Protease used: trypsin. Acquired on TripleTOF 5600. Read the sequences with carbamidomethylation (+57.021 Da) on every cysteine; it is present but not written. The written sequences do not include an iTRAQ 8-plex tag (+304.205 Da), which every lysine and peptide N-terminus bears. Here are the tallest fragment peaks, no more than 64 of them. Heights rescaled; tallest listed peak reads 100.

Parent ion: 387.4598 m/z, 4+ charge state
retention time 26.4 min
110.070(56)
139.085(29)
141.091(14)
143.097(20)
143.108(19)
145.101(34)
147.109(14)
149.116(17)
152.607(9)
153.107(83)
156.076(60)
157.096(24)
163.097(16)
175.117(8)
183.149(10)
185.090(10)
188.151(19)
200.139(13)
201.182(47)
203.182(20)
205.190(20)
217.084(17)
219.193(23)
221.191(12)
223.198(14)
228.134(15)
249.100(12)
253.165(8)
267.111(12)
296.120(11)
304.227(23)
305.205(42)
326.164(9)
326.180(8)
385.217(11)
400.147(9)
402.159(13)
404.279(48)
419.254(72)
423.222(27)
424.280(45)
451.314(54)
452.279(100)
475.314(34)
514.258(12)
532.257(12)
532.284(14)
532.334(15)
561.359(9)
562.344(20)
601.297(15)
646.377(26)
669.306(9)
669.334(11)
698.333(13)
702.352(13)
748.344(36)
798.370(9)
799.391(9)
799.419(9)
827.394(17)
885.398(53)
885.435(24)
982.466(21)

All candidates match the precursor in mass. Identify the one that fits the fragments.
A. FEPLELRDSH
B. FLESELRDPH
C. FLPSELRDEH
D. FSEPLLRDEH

Answer: C
In terms of matched b and y ions, the counts are 2 for A, 3 for B, 7 for C and 4 for D.

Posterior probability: 99%
Peak labels: {"immonium H": 110.07, "y1+": 156.08, "y2-H2O+": 267.11, "y5-H2O++": 326.16, "int. LRD": 385.22, "y3+": 400.15, "a1+": 424.28, "b1+": 452.28, "int. ELRD": 514.26, "y5+": 669.33, "y6+": 798.37, "y7+": 885.40, "y8+": 982.47}